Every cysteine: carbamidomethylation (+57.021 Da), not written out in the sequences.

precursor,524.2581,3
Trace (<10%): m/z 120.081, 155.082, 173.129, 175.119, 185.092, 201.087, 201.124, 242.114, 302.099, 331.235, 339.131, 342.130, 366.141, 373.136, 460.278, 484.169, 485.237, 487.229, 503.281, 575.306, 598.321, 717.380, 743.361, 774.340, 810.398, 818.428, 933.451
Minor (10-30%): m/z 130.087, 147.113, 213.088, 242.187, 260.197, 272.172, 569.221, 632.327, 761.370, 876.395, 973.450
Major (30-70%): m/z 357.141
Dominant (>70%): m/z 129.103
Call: LKPGSDPDEGDEALK [confident, 99%]
Modifications: none
Elemental formula: C66H107N17O27
Calculated mass: 1569.7522 Da
Mass error: +0.2 ppm
Bonds covered: 10 of 14
Organism: Homo sapiens
Stretches of unproven order: L1-K2, P3-D6
Peak assignments:
- 147.113: y1
- 260.197: y2
- 331.235: y3
- 460.278: y4
- 575.306: y5
- 632.327: y6
- 761.370: y7
- 876.395: y8
- 973.450: y9
- 487.229: y9^2
- 242.187: b2
- 598.321: b6
- 810.398: b8
- 129.103: y1-H2O
- 130.087: y1-NH3
- 743.361: y7-H2O
- 242.114: internal PGS
- 302.099: internal DEG
- 342.130: internal PDE
- 357.141: internal PGSD
- 373.136: internal GDEA
- 569.221: internal PGSDPD

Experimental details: The sample was obtained from Homo sapiens. Experimental condition: clinical group: histologically normal; time: adult; material: frontal cortex; extract: basic reversed-phase peptide fractionation; method: basic reversed-phase fractionation, LTQ Orbitrap Elite; fraction: 12. Fragment ions were generated by HCD.